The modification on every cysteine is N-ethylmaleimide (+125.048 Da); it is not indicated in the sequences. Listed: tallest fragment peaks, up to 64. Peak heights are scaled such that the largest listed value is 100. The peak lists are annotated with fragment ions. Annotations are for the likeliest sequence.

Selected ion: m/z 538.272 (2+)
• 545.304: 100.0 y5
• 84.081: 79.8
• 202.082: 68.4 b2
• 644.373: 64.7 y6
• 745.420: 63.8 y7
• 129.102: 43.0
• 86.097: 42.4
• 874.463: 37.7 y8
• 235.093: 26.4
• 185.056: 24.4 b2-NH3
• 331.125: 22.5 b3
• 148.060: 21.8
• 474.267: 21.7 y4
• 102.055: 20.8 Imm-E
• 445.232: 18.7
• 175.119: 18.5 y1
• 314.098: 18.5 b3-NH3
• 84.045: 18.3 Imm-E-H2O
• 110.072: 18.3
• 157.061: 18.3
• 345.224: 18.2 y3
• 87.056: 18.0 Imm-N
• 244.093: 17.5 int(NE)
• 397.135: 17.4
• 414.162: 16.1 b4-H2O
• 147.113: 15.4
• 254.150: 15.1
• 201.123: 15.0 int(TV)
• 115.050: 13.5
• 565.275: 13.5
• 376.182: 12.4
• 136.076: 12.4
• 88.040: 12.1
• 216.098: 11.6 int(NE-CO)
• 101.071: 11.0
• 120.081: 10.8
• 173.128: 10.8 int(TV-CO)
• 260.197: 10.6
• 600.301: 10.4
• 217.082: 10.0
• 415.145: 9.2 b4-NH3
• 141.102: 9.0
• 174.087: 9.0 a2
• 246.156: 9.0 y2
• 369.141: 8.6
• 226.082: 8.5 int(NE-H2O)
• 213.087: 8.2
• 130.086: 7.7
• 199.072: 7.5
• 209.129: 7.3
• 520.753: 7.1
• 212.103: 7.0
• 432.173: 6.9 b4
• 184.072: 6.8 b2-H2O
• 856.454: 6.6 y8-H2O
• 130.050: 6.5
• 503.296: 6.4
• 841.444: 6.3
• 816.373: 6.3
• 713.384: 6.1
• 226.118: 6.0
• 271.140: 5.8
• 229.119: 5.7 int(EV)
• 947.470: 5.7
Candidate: SNETVAEVAR
Posterior probability: 99%
Backbone bonds with an ion: 8 of 9 | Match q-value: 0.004 | Observed mass: 1074.529 Da | Stretches of unproven order: S1-N2

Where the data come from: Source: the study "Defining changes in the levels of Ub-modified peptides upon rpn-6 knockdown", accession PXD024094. Organism: Caenorhabditis elegans. Recorded for this sample: material: whole worms; genotype: wild type; time: day 5 of adulthood; extract: diGly (K-ε-GG) peptide enrichment; treatment: vector RNAi (control). Digest: trypsin. Instrument = Q Exactive HF; fragmentation = HCD.